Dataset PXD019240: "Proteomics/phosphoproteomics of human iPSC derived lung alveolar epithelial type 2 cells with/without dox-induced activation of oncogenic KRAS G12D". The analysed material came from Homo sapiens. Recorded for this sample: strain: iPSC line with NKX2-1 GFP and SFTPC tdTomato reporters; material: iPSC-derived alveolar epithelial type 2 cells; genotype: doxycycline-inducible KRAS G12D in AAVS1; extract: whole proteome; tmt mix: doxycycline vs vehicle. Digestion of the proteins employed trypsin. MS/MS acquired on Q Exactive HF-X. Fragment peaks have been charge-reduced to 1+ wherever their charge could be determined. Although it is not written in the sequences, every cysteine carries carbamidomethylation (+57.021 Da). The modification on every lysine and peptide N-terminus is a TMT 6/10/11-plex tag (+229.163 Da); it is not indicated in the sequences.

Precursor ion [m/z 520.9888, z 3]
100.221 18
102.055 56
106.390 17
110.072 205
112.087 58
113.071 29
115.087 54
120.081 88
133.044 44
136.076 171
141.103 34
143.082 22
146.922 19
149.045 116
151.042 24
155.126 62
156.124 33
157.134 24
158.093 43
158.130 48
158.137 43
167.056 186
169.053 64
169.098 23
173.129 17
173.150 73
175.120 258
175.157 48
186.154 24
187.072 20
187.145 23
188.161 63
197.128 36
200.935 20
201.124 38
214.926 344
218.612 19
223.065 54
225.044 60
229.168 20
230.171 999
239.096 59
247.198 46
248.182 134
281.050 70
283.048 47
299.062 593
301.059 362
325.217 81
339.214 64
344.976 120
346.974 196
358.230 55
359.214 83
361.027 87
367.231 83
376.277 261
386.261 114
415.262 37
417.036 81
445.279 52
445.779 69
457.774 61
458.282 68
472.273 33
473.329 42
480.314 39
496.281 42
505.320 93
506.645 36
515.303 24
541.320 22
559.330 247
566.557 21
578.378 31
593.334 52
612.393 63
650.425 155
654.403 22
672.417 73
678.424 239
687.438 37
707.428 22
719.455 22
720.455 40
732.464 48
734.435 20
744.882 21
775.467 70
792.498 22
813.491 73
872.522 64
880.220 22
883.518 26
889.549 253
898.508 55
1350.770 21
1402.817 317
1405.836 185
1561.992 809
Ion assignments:
* 175.120 = y1
* 792.498 = y4
* 889.549 = y5
* 445.279 = y5++
* 359.214 = b1
* 458.282 = b2
* 559.330 = b3
* 672.417 = b4
* 612.393 = b7++
* 158.093 = y1-NH3
* 775.467 = y4-NH3
* 872.522 = y5-NH3
* 541.320 = b3-H2O
* 654.403 = b4-H2O
* 102.055 = imm E
* 112.087 = imm R-NH3
* 136.076 = imm Y
* 230.171 = cleaved tag
Best hit: EVTIPPKYR
Conf.: near certain, 99%
Mass error: +0.3 ppm
Share of listed intensity explained: 27%
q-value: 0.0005
Protein's organism: Homo sapiens
Measured neutral mass: 1559.945 Da